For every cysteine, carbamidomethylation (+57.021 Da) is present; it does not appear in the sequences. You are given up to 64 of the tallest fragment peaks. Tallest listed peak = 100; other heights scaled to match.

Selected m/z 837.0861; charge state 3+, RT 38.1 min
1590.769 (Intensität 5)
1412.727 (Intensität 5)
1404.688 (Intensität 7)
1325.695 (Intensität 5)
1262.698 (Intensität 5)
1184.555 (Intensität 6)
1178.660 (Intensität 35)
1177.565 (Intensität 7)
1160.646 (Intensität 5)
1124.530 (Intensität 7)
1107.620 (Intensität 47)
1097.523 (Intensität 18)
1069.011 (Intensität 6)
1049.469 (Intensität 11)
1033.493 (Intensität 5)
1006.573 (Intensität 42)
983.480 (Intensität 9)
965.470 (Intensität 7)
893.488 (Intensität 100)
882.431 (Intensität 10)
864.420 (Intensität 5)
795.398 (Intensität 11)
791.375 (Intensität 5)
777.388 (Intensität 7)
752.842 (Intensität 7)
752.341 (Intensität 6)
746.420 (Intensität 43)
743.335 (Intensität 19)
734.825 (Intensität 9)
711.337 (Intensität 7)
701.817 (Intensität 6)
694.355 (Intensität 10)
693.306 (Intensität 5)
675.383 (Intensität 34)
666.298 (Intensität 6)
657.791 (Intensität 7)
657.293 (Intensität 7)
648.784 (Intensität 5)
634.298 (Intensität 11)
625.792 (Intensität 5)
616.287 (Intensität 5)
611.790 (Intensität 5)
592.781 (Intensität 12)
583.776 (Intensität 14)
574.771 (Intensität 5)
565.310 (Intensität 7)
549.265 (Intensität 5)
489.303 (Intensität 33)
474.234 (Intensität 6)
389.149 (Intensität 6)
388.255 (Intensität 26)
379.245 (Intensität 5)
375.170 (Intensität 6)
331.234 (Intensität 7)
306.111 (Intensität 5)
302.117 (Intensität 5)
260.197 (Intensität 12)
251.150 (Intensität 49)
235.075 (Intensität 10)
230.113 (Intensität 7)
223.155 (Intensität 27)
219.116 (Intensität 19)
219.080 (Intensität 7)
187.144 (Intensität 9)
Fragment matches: y2 +LK at 260.197; y3 +A at 331.234; y4 +G at 388.255; y5 +T at 489.303; y6 +W at 675.383; y7 +A at 746.420; y8 +F at 893.488; y9 +I at 1006.573; y10 +T at 1107.620; y11 +A at 1178.660; y12 +M(ox) at 1325.695; y13 +S at 1412.727; b2 +HL at 251.150; b3 +K at 379.245; b5 +GE at 565.310; b6 +E at 694.355; b7 +T at 795.398; b8 +S at 882.431; b9 +T at 983.480; b10 +N at 1097.523; b10(2+) at 549.265; b11 +S at 1184.555; b11(2+) at 592.781; b12(2+) +M(ox) at 666.298; b13(2+) +A at 701.817; b14(2+) +T at 752.341; y11-H2O at 1160.646; b7-H2O at 777.388; b8-H2O at 864.420; b9-H2O at 965.470; b11-H2O(2+) at 583.776; b12-H2O(2+) at 657.293; b12-NH3(2+) at 657.791; b13-NH3(2+) at 693.306; b14-H2O(2+) at 743.335; a2 at 223.155; int M(ox)A at 219.080; int TGA at 230.113; int SM(ox) at 235.075; int SM(ox)A at 306.111; b14(2+) isotope at 752.842
Match: HLKGEETSTNSM(ox)ATIFAWTGALK
Posterior probability: 99%
Elemental formula: C110H173N29O36S | Monoisotopic mass: 2508.2319 Da | Precursor error: +1.8 ppm | Share of listed intensity explained: 81% | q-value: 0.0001 | Protein: Isocitrate dehydrogenase [NADP] (Cthe_0285, A3DC45) | Location: 316-338 | Species: Acetivibrio thermocellus | Neutral mass: 2508.236 Da | Order not fixed by the main ion series: H1-L2, G4-E5, L22-K23

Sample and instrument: Sample conditions: organism: SEM1b microbial consortium (Ruminiclostridium thermocellum, Coprothermobacter proteolyticus, Methanothermobacter thermautotrophicus and others); material: cells from culture; medium: spruce cellulose medium; time: 23 h. Digestion was done with trypsin. Spectra were acquired by HCD fragmentation; the instrument was Q Exactive.